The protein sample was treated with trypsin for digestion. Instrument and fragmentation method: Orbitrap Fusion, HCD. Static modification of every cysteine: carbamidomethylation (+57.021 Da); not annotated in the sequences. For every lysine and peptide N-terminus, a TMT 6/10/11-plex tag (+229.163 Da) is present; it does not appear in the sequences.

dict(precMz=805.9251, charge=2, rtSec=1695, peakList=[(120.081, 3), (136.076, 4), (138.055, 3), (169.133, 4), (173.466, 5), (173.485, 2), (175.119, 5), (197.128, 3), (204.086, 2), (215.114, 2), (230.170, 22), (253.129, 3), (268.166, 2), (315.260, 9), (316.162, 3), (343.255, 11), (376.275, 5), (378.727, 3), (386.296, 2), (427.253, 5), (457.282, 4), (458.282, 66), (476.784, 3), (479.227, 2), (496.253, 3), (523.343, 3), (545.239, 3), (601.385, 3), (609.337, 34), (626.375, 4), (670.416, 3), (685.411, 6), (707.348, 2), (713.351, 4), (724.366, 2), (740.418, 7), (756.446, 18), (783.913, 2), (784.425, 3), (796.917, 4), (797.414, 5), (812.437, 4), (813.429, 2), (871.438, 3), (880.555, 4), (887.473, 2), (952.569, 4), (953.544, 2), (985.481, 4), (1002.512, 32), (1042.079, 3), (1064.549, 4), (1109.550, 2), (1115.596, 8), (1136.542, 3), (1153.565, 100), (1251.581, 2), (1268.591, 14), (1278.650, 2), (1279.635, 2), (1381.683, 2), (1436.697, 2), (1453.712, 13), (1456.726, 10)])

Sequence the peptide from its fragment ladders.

The precursor ion at m/z 805.9251 carries charge 2+, so its neutral mass is 1609.836 Da.

Reading from the C-terminal end, the y series starts at water plus a proton (19.018):
y1 175.119: +156.101 = R
y ion 496.253: +321.134 = a stretch of undetermined residues
y ion 609.337: +113.084 = L/I
y ion 724.366: +115.029 = D
y ion 871.438: +147.072 = F
y ion 985.481: +114.043 = N
y ion 1153.565: +168.084 = a gap that fits A + P (order open)
y ion 1268.591: +115.026 = D
Intact peptide (MH+) less the final y ion: 342.25 = L/I with the terminal +229.16

Series: b; read from: N-terminus; start: a proton (1.007):
b1 343.255: +342.248 = L/I with the terminal +229.16
b2 458.282: +115.027 = D
b4 626.375: +168.093 = a gap that fits A + P (order open)
b5 740.418: +114.043 = N
b6 887.473: +147.055 = F
b7 1002.512: +115.039 = D
b8 1115.596: +113.084 = L/I
b9 1278.650: +163.054 = Y
Last b ion to MH+ minus water: 314.18 = a stretch of undetermined residues

Across the two ladders, b 1278.650 to the complement of y 175.119: 158.08 = a gap that fits A + S, or G + T (order open)

These steps get as far as LD(168.093 Da)NFDLY(158.08 Da)R, leaving the gaps open. L = Leu or Ile.

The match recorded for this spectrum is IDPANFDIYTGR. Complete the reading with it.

The gap of 168.093 is PA, calculated 168.090.
The gap of 158.08 is TG, calculated 158.069.
The whole peptide comes to 1609.830 Da, against 1609.836 measured.

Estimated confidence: confident, 99%
Peak identities: {"immonium F": 120.081, "immonium Y": 136.076, "y1": 175.119, "y2-NH3": 215.114, "whole tag": 230.170, "a1": 315.260, "y3-NH3": 316.162, "b1": 343.255, "b2": 458.282, "y4-NH3": 479.227, "y4": 496.253, "int. PANFD": 545.239, "y5": 609.337, "b4": 626.375, "y6": 724.366, "b5": 740.418, "parent-H2O++": 796.917, "parent-NH3++": 797.414, "y7": 871.438, "b6": 887.473, "y8": 985.481, "b7": 1002.512, "b8": 1115.596, "y10-NH3": 1136.542, "y10": 1153.565, "y11-NH3": 1251.581, "y11": 1268.591, "b9": 1278.650}